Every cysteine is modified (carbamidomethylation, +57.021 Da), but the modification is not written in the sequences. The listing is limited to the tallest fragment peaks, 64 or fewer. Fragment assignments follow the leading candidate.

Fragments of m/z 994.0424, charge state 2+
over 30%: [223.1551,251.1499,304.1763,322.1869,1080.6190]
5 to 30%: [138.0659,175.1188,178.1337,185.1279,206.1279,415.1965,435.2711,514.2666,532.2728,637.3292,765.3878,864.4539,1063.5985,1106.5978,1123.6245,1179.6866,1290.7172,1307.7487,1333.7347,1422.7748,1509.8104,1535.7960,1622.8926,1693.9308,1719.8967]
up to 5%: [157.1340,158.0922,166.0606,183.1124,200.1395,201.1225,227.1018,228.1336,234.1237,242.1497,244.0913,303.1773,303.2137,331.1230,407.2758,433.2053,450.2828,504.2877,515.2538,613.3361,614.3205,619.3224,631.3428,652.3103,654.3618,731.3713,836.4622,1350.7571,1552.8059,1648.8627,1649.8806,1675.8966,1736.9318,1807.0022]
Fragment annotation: none
Ranking: none found
Neutral mass: 1986.070 Da

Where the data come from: Enzyme: trypsin. Fragmented by HCD.